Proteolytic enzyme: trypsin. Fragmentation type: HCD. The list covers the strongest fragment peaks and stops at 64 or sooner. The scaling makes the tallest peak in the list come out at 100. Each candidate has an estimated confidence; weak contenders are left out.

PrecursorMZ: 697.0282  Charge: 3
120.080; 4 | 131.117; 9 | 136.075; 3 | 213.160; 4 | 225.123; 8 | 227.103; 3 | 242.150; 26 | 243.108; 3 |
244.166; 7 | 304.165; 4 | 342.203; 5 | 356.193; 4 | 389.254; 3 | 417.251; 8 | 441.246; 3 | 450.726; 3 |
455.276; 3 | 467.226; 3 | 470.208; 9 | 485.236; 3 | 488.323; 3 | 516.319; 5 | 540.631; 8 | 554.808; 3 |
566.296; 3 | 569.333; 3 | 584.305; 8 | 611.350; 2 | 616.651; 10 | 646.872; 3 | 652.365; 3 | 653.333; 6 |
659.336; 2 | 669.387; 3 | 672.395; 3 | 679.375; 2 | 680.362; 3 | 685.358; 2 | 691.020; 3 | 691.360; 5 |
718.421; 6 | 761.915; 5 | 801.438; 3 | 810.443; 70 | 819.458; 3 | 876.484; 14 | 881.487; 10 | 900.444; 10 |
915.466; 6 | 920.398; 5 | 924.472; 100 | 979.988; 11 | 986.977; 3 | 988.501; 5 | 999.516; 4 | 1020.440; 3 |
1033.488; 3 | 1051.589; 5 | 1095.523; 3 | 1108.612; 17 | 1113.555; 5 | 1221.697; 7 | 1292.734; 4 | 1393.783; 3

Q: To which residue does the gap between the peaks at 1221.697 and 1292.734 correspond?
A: Observed difference: 71.037. Matching residue: alanine (A). Residue mass: 71.037.

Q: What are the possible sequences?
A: IQC(+125.05)PETALGGIYSTLNRK
Assignment confidence: very strong, 99%

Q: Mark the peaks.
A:
ion	m/z
y6	718.421
y7	881.487
y7++	441.246
y9	1051.589
y10	1108.612
y10++	554.808
y11	1221.697
y11++	611.350
y12	1292.734
y12++	646.872
y13	1393.783
y14++	761.915
y15++	810.443
y15+++	540.631
y16++	924.472
y16+++	616.651
y17++	988.501
y17+++	659.336
b2	242.150
b3	470.208
b10	1095.523
y15-H2O++	801.438
y16-H2O++	915.466
y17-NH3++	979.988
b2-NH3	225.123
p-NH3+++	691.360
int PE	227.103
imm(Y)	136.075